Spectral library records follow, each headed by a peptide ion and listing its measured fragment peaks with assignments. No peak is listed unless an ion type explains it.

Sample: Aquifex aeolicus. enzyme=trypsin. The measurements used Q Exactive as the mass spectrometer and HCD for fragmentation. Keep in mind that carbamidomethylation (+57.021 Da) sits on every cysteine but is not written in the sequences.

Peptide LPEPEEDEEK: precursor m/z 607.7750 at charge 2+
875.362  100.0 y7+
227.103  39.9 internal PE
551.233  32.5 y9++
199.108  25.5 internal PE-CO
438.185  18.1 y7++
1004.406  16.4 y8+
1101.458  14.6 y9+
183.149  13.8 a2+
211.144  12.9 b2+
340.186  11.3 b3+
986.393  10.1 y8-H2O+
649.267  5.5 y5+
520.229  4.4 y4+
542.229  4.1 y9-H2O++
258.146  3.9 y2-H2O+
778.312  3.6 y6+
276.154  3.3 y2+
471.175  3.2 internal PEED
405.199  3.2 y3+
857.356  2.9 y7-H2O+
209.094  2.7 internal PE-H2O
810.354  2.6 b7+
387.189  2.6 y3-H2O+
939.403  2.4 b8+
259.093  2.3 internal EE
338.136  2.2 internal EPE-H2O
356.147  2.1 internal EPE
312.194  1.6 a3+
760.299  1.4 y6-H2O+
Probability: 0.99